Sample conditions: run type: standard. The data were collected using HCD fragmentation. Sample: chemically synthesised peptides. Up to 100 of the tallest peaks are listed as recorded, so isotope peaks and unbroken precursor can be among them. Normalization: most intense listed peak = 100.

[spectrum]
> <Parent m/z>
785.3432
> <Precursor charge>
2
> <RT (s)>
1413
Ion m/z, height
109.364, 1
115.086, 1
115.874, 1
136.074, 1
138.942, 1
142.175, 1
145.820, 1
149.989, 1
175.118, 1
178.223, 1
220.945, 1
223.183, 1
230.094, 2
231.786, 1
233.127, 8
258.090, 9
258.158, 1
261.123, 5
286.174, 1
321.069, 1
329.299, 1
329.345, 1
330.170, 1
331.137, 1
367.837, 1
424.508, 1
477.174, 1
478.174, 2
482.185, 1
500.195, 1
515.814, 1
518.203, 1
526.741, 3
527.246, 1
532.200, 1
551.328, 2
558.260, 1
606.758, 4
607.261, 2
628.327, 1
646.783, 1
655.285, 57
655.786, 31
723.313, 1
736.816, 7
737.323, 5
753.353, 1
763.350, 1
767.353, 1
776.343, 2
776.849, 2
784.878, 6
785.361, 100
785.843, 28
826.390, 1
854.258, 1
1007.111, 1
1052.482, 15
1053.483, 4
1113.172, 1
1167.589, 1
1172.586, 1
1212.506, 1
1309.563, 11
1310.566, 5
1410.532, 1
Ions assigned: 655.285 -> y10(2+) | 655.786 -> y10(2+)+i | 1052.482 -> y8 | 1309.563 -> y10 | 258.090 -> internal PC(+57.02) | 233.127 -> a2 | 736.816 -> y11(2+) | 737.323 -> y11(2+)+i | 261.123 -> b2 | 1310.566 -> y10+i | 606.758 -> y9(2+) | 1053.483 -> y8+i | 526.741 -> y8(2+) | 230.094 -> internal PC(+57.02)-CO | 776.849 -> prec-H2O(2+)+i | 551.328 -> y4 | 776.343 -> prec-H2O(2+) | 607.261 -> y9(2+)+i | 1212.506 -> y9 | 826.390 -> y6 | 500.195 -> b4-H2O | 518.203 -> b4 | 527.246 -> y8(2+)+i | 175.118 -> y1 | 136.074 -> imm(Y)
Best candidate: PYPC(+57.02)PEC(+57.02)DKTFR
Match confidence: secure
Next best: none found
Modified residues: carbamidomethylation on C4 and carbamidomethylation on C7 | Share of listed intensity explained: 53% | Observed mass: 1568.672 Da | Order not shown by the fragments: P5-E6, C7-D8, K9-F11